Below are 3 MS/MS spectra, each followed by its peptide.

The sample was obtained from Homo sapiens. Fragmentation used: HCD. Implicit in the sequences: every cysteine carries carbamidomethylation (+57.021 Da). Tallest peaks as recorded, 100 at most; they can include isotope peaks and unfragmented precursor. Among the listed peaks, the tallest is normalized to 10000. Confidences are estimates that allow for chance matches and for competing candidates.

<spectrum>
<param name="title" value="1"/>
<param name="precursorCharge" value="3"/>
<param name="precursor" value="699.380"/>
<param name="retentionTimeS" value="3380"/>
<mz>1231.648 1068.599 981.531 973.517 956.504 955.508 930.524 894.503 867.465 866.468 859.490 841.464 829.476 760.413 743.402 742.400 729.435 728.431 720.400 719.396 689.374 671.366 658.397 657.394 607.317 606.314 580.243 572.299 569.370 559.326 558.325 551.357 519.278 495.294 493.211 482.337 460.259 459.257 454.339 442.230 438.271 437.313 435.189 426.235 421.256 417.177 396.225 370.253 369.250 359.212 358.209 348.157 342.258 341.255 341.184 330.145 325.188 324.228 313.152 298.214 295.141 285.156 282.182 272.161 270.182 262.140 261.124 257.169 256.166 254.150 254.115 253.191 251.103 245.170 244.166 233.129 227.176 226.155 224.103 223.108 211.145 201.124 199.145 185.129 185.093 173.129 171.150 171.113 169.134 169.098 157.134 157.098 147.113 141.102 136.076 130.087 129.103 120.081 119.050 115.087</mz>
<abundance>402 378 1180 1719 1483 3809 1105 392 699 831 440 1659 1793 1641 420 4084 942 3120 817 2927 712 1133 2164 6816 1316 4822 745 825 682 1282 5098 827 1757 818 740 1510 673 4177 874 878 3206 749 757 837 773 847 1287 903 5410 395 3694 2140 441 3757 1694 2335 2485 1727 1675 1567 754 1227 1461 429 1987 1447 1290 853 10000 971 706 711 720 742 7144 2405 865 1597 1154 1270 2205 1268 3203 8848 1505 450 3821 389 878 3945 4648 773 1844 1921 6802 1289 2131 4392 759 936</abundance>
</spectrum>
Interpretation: IAALLSPYSYSTTAVVTNPK
Conf.: secure
Close rivals: none close
Marked peaks: 147.113: y1, 244.166: y2, 358.209: y3, 459.257: y4, 558.325: y5, 657.394: y6, 728.431: y7, 930.524: y9, 185.129: b2, 256.166: b3, 369.250: b4, 482.337: b5, 569.370: b6, 829.476: b8, 129.103: y1-H2O, 130.087: y1-NH3, 226.155: y2-H2O, 341.184: y3-NH3, 442.230: y4-NH3, 551.357: b6-H2O, 157.134: a2, 341.255: a4, 454.339: a5, 157.098: int SP-CO, 171.113: int AV, 171.150: int VV-CO, 173.129: int LS-CO, 185.093: int SP, 199.145: int VV, 201.124: int LS, 223.108: int YS-CO, 227.176: int LL, 233.129: int PY-CO, 251.103: int YS, 254.150: int TAV-H2O, 261.124: int PY, 270.182: int AVV, 272.161: int TAV, 295.141: int TNP-H2O, 298.214: int ALL, 313.152: int TNP, 330.145: int SPY-H2O, 348.157: int SPY, 435.189: int SPYS, 136.076: immonium Y, 245.170: y2 isotope, 257.169: b3 isotope, 342.258: a4 isotope, 359.212: y3 isotope, 370.253: b4 isotope, 460.259: y4 isotope, 559.326: y5 isotope, 658.397: y6 isotope, 729.435: y7 isotope

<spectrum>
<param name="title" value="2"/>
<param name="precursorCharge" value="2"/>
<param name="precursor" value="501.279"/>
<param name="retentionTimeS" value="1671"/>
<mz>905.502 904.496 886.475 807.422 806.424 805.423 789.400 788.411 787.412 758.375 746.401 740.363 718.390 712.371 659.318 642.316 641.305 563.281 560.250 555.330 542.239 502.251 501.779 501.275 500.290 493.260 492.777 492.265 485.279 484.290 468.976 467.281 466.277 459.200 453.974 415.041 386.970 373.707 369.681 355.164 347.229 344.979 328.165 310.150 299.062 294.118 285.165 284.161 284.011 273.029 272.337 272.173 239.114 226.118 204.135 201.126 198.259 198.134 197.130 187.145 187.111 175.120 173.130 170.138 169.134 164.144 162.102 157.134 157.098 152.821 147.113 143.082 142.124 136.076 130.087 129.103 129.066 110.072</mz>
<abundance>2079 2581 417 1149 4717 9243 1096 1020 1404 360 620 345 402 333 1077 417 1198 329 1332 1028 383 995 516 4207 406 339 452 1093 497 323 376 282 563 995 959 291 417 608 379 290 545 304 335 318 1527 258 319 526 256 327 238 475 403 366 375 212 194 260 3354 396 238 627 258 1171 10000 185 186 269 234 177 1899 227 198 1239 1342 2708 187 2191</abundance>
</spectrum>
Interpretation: PVSYAHTVK
Conf.: secure
Close rivals: none close
Marked peaks: 147.113: y1, 347.229: y3, 484.290: y4, 555.330: y5, 718.390: y6, 805.423: y7, 904.496: y8, 197.130: b2, 284.161: b3, 328.165: b6^2, 129.103: y1-H2O, 130.087: y1-NH3, 466.277: y4-H2O, 787.412: y7-H2O, 886.475: y8-H2O, 369.681: b7-H2O^2, 169.134: a2, 501.275: parent^2, 173.130: int TV-CO, 187.111: int VS, 201.126: int TV, 239.114: int HT, 310.150: int AHT, 459.200: int SYAH, 110.072: immonium H, 136.076: immonium Y, 170.138: a2 isotope, 198.134: b2 isotope, 467.281: y4-H2O isotope, 501.779: parent^2 isotope, 788.411: y7-H2O isotope, 806.424: y7 isotope, 807.422: y7 2nd isotope, 905.502: y8 isotope

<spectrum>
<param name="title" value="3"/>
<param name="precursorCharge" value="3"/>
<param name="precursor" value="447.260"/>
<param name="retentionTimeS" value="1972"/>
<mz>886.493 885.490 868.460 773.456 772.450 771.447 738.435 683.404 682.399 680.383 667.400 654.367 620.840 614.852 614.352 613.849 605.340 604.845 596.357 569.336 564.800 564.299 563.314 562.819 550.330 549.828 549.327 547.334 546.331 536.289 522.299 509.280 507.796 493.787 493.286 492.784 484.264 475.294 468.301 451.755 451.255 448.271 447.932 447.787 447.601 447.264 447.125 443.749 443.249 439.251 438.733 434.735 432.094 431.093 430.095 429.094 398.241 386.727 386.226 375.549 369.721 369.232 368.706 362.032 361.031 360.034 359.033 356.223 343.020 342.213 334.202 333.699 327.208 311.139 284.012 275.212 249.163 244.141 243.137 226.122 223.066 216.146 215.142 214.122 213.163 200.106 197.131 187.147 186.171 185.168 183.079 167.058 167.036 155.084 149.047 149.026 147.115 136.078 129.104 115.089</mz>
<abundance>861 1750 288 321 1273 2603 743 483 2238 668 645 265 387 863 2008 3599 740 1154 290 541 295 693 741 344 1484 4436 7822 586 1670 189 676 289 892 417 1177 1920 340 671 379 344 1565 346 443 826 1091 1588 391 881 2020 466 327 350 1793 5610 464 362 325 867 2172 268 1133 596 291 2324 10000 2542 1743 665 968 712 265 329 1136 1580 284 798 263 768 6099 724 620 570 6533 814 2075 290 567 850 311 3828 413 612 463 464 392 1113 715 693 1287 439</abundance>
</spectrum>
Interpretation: LEIVNPQAAEKK
Conf.: secure
Close rivals: none close
Marked peaks: 147.115: y1, 275.212: y2, 475.294: y4, 546.331: y5, 771.447: y7, 386.226: y7^2, 885.490: y8, 443.249: y8^2, 492.784: y9^2, 549.327: y10^2, 613.849: y11^2, 243.137: b2, 356.223: b3, 569.336: b5, 129.104: y1-H2O, 868.460: y8-NH3, 434.735: y8-NH3^2, 604.845: y11-H2O^2, 215.142: a2, 447.264: parent^3, 185.168: int IV-CO, 200.106: int QA, 213.163: int IV, 214.122: int VN, 226.122: int PQ, 327.208: int IVN, 186.171: int IV-CO isotope, 216.146: a2 isotope, 244.141: b2 isotope, 386.727: y7^2 isotope, 443.749: y8^2 isotope, 447.601: parent^3 isotope, 447.932: parent^3 2nd isotope, 448.271: parent^3 3rd isotope, 493.286: y9^2 isotope, 493.787: y9^2 2nd isotope, 547.334: y5 isotope, 549.828: y10^2 isotope, 550.330: y10^2 2nd isotope, 614.352: y11^2 isotope, 614.852: y11^2 2nd isotope, 772.450: y7 isotope, 773.456: y7 2nd isotope, 886.493: y8 isotope